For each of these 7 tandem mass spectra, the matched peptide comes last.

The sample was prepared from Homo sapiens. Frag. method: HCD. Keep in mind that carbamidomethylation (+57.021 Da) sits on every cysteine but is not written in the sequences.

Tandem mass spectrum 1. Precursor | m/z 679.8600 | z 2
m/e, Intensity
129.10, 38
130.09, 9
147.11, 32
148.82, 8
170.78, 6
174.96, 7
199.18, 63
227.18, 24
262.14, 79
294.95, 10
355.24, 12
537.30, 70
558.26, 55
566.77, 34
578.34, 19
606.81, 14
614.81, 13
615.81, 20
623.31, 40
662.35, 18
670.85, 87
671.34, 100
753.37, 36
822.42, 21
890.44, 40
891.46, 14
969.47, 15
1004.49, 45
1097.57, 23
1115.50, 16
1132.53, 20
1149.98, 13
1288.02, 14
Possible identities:
1) ILQNHTDFKDK (very high, 99%)
Mods: none
Formula: C60H95N17O19
Share of listed intensity explained: 87%
Assignments: 147.11 -> y1, 262.14 -> y2, 537.30 -> y4, 753.37 -> y6, 890.44 -> y7, 1004.49 -> y8, 1132.53 -> y9, 566.77 -> y9++, 623.31 -> y10++, 227.18 -> b2, 355.24 -> b3, 822.42 -> b7, 969.47 -> b8, 1097.57 -> b9, 606.81 -> b10++, 129.10 -> y1-H2O, 130.09 -> y1-NH3, 1115.50 -> y9-NH3, 558.26 -> y9-NH3++, 614.81 -> y10-NH3++, 199.18 -> a2, 670.85 -> p-H2O++, 671.34 -> p-NH3++

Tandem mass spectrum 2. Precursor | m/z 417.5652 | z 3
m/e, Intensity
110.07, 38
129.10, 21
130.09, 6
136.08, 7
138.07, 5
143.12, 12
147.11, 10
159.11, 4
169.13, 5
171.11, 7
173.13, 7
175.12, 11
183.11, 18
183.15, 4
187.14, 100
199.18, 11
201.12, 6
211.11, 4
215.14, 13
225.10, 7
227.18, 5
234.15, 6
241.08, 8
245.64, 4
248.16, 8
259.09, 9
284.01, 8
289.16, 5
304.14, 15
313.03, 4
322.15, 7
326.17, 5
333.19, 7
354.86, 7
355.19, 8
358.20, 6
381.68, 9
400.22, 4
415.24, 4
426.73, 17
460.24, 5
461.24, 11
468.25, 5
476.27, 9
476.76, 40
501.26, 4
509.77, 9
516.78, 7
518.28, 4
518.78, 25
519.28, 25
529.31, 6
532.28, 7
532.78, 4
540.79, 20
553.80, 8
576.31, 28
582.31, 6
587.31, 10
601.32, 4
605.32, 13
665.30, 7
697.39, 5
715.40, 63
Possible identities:
1) TLPSHPVTPSSK (very high, 99%)
Mods: none
Formula: C55H91N15O18
Share of listed intensity explained: 55%
Assignments: 147.11 -> y1, 234.15 -> y2, 519.28 -> y5, 715.40 -> y7, 358.20 -> y7++, 426.73 -> y8++, 518.78 -> y10++, 215.14 -> b2, 129.10 -> y1-H2O, 130.09 -> y1-NH3, 400.22 -> y4-H2O, 697.39 -> y7-H2O, 461.24 -> y9-H2O++, 509.77 -> y10-H2O++, 518.28 -> b5-H2O, 187.14 -> a2, 183.11 -> int. VT-H2O, 201.12 -> int. VT, 225.10 -> int. SH, 304.14 -> int. PSH-H2O, 322.15 -> int. PSH, 110.07 -> imm. H

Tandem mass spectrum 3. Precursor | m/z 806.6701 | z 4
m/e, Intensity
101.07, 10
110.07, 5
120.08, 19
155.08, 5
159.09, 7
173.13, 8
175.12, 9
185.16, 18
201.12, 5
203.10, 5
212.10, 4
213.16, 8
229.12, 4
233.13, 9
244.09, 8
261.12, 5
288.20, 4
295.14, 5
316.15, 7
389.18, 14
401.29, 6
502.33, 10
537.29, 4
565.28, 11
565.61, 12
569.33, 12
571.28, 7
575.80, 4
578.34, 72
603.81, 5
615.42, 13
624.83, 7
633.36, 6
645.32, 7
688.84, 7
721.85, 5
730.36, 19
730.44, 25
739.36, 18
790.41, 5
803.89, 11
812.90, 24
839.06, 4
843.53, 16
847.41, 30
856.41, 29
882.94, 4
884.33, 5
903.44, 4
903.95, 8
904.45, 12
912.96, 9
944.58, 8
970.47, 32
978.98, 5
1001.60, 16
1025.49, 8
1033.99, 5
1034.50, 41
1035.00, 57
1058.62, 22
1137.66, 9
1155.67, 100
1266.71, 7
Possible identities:
1) PCRPLHQLATDSTFSLDQPGGTLDLTLIR isolated at M+1 (high, 90%)
Mods: only the fixed ones
Formula: C140H228N40O45S
Share of listed intensity explained: 83%
Assignments: 175.12 -> y1, 288.20 -> y2, 401.29 -> y3, 502.33 -> y4, 615.42 -> y5, 730.44 -> y6, 843.53 -> y7, 944.58 -> y8, 1001.60 -> y9, 1058.62 -> y10, 1155.67 -> y11, 578.34 -> y11++, 537.29 -> b9++, 645.32 -> b11++, 688.84 -> b12++, 739.36 -> b13++, 812.90 -> b14++, 856.41 -> b15++, 571.28 -> b15+++, 912.96 -> b16++, 970.47 -> b17++, 1034.50 -> b18++, 1137.66 -> y11-H2O, 569.33 -> y11-H2O++, 1266.71 -> y12-NH3, 633.36 -> y12-H2O++, 730.36 -> b13-H2O++, 803.89 -> b14-H2O++, 847.41 -> b15-H2O++, 903.95 -> b16-H2O++, 1025.49 -> b18-H2O++, 155.08 -> int. PG, 173.13 -> int. SL-CO, 201.12 -> int. SL, 212.10 -> int. PGG, 229.12 -> int. LD, 244.09 -> int. DQ, 316.15 -> int. SLD, 101.07 -> imm. Q, 110.07 -> imm. H, 120.08 -> imm. F, 904.45 -> b16-H2O++ M+1, 1035.00 -> b18++ M+1

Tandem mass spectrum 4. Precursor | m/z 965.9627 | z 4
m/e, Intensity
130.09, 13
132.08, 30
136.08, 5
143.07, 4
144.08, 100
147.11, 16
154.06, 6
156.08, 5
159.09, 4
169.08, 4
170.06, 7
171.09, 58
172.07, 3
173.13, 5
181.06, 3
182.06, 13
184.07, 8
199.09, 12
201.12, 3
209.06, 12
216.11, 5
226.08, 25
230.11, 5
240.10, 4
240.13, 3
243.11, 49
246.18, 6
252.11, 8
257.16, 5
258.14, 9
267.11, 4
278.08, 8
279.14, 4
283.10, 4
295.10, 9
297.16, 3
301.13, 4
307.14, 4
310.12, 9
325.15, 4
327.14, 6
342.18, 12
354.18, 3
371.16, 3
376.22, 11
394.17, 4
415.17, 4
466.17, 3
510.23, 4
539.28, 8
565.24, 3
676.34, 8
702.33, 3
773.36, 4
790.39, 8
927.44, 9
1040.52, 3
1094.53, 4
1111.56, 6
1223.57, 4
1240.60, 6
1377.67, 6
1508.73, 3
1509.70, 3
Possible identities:
1) SRLTVDKSRWQEGNVFSCSVM[+15.9949]HEALHNHYTQK (high, 90%)
Mods: oxidation on M21
Formula: C165H254N52O52S2
Share of listed intensity explained: 22%
Assignments: 147.11 -> y1, 376.22 -> y3, 539.28 -> y4, 676.34 -> y5, 790.39 -> y6, 927.44 -> y7, 1040.52 -> y8, 1111.56 -> y9, 1240.60 -> y10, 1377.67 -> y11, 702.33 -> y17+++, 773.36 -> y19+++, 130.09 -> y1-NH3, 257.16 -> y2-H2O, 258.14 -> y2-NH3, 1094.53 -> y9-NH3, 1223.57 -> y10-NH3, 415.17 -> int. NHY, 136.08 -> imm. Y, 159.09 -> imm. W

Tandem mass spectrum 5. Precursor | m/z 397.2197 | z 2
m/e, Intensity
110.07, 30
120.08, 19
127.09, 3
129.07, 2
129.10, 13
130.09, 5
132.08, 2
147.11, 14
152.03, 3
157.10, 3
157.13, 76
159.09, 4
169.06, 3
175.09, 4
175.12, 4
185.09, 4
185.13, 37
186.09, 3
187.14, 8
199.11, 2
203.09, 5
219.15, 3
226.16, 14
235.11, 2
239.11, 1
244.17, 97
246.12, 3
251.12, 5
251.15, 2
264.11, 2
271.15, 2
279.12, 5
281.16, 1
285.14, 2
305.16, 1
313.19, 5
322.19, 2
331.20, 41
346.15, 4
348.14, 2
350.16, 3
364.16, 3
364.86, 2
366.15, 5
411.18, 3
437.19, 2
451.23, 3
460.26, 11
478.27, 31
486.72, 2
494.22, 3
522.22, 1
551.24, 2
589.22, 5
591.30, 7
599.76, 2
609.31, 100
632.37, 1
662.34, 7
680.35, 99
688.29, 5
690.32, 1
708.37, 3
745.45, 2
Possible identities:
1) LAMFSPK (very high, 99%)
Mods: none
Formula: C37H60N8O9S
Share of listed intensity explained: 82%
Assignments: 147.11 -> y1, 244.17 -> y2, 331.20 -> y3, 478.27 -> y4, 609.31 -> y5, 305.16 -> y5++, 680.35 -> y6, 185.13 -> b2, 129.10 -> y1-H2O, 130.09 -> y1-NH3, 226.16 -> y2-H2O, 313.19 -> y3-H2O, 460.26 -> y4-H2O, 662.34 -> y6-H2O, 157.13 -> a2, 157.10 -> int. SP-CO, 175.09 -> int. AM-CO, 185.09 -> int. SP, 203.09 -> int. AM, 235.11 -> int. FS, 251.12 -> int. MF-CO, 279.12 -> int. MF, 348.14 -> int. MFS-H2O, 350.16 -> int. AMF, 366.15 -> int. MFS, 437.19 -> int. AMFS, 120.08 -> imm. F

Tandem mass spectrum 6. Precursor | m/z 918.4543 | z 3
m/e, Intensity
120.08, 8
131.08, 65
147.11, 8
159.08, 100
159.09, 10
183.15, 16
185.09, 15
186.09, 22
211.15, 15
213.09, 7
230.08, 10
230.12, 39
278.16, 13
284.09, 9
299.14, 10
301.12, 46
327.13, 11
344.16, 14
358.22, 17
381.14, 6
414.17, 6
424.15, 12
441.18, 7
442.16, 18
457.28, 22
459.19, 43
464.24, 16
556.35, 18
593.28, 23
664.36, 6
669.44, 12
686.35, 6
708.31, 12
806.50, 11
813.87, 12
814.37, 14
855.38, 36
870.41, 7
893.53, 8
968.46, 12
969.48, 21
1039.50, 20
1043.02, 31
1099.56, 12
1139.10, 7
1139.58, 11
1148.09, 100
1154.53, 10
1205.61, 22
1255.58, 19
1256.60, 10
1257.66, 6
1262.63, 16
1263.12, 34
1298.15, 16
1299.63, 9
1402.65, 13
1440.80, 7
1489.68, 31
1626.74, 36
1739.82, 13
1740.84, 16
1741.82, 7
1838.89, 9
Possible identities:
1) SAANDPIFVVLHSFTDAIFDEWMK (very high, 99%)
Mods: none
Formula: C128H185N29O37S
Share of listed intensity explained: 86%
Assignments: 147.11 -> y1, 278.16 -> y2, 464.24 -> y3, 593.28 -> y4, 708.31 -> y5, 855.38 -> y6, 968.46 -> y7, 1039.50 -> y8, 1154.53 -> y9, 1255.58 -> y10, 1402.65 -> y11, 1489.68 -> y12, 1626.74 -> y13, 813.87 -> y13++, 1739.82 -> y14, 870.41 -> y14++, 1838.89 -> y15, 969.48 -> y16++, 1043.02 -> y17++, 1099.56 -> y18++, 1148.09 -> y19++, 1205.61 -> y20++, 1262.63 -> y21++, 1298.15 -> y22++, 159.08 -> b2, 230.12 -> b3, 344.16 -> b4, 459.19 -> b5, 1139.58 -> y19-NH3++, 327.13 -> b4-NH3, 441.18 -> b5-H2O, 442.16 -> b5-NH3, 131.08 -> a2, 183.15 -> int. PI-CO, 185.09 -> int. DP-CO, 186.09 -> int. AN, 211.15 -> int. PI, 213.09 -> int. DP, 230.08 -> int. ND, 301.12 -> int. AND, 358.22 -> int. PIF, 457.28 -> int. PIFV, 556.35 -> int. PIFVV, 669.44 -> int. PIFVVL, 120.08 -> imm. F, 159.09 -> imm. W, 814.37 -> y13++ M+1

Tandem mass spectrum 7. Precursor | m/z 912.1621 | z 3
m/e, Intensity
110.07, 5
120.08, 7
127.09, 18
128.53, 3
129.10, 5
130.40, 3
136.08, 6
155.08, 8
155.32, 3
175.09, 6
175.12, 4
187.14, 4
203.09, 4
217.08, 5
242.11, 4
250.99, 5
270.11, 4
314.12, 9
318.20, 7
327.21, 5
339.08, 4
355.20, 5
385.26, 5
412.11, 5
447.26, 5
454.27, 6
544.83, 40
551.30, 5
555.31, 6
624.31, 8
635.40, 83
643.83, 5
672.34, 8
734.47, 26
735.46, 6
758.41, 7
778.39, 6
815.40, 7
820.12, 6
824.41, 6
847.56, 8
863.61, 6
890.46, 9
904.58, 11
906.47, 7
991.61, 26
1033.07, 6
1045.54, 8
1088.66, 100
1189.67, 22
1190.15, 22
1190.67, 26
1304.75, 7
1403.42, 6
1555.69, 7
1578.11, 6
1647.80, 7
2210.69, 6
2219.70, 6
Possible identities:
1) AMGPPPTPHFNVLADTPSGLVPLHLR (high, 90%)
Mods: none
Formula: C125H196N34O33S
Share of listed intensity explained: 65%
Assignments: 175.12 -> y1, 635.40 -> y5, 318.20 -> y5++, 734.47 -> y6, 847.56 -> y7, 904.58 -> y8, 991.61 -> y9, 1088.66 -> y10, 544.83 -> y10++, 1304.75 -> y12, 1189.67 -> y22++, 203.09 -> b2, 1033.07 -> y19-H2O++, 815.40 -> b16-NH3++, 175.09 -> a2, 906.47 -> p-NH3+++, 127.09 -> int. GP-CO, 155.08 -> int. GP, 217.08 -> int. DT, 242.11 -> int. PSG, 327.21 -> int. NVL, 355.20 -> int. PSGL, 454.27 -> int. PSGLV, 110.07 -> imm. H, 120.08 -> imm. F